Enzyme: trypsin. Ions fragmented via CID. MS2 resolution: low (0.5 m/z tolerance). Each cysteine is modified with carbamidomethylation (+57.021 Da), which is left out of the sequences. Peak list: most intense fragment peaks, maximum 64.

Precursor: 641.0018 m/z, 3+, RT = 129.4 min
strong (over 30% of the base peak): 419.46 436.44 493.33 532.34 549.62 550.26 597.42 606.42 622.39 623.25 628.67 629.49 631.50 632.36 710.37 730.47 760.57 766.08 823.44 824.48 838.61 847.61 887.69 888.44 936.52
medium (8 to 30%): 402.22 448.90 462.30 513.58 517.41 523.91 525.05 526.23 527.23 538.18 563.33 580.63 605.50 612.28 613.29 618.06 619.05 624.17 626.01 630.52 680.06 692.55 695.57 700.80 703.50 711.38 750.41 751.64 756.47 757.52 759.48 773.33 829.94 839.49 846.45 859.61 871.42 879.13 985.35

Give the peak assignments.
462.30 is y4 | 563.33 is y5 +T | 823.44 is y7 +LF | 936.52 is y8 +L | 760.57 is y13^2+ | 402.22 is b3 +ICQ | 493.33 is b8^2+ | 550.26 is b9^2+ +L | 680.06 is b11^2+ +LF | 730.47 is b12^2+ +T | 888.44 is b15^2+ +DIS | 879.13 is b15-H2O^2+ | 606.42 is b10^2+ or y10^2+ | 710.37 is y6 or b6

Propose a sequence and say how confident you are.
{"ICQPPNQFLLFTDISK": "secure, 99%"}